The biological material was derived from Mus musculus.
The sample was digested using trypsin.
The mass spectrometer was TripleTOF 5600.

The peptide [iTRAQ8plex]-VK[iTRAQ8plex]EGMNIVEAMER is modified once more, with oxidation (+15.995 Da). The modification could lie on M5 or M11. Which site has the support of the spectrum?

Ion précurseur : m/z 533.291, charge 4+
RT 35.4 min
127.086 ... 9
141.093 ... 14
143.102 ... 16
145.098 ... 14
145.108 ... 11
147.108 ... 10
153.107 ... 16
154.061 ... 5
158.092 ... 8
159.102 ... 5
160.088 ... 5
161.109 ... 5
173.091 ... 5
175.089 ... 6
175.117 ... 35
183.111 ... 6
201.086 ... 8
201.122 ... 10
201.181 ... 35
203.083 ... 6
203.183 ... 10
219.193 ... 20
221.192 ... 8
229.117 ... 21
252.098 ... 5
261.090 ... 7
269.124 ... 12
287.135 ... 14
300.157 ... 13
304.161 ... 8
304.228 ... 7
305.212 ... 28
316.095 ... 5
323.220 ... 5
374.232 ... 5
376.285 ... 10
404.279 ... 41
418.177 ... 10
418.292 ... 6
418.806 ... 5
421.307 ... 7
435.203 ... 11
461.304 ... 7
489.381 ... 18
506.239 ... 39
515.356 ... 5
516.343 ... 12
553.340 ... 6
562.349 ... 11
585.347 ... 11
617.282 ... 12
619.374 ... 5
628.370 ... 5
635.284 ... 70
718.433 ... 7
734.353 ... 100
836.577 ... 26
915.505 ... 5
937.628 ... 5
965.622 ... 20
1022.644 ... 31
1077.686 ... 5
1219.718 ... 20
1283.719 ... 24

The modification is placed on M5, which gives [iTRAQ8plex]-VK[iTRAQ8plex]EGM[Oxidation]NIVEAMER. Placement on M5 fits y4 at 506.239, y5 at 635.284 and y6 at 734.353; placement on M11 does not.

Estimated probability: 99%
Peak assignments:
158.092	y1-NH3
173.091	int EA-CO
175.089	int AM-CO
175.117	y1
201.086	int EA
201.122	int VE-CO
203.083	int AM
229.117	int VE
261.090	int ME
287.135	y2-NH3
300.157	int VEA
304.161	y2
305.212	intact tag
376.285	a1
404.279	b1
418.177	y3-NH3
435.203	y3
506.239	y4
562.349	int K[iTRAQ8plex]E
585.347	b5²⁺
617.282	y5-H2O
619.374	int K[iTRAQ8plex]EG
635.284	y5
734.353	y6
836.577	b2
937.628	a3
965.622	b3
1022.644	b4
1219.718	b6-CH4SO
1283.719	b6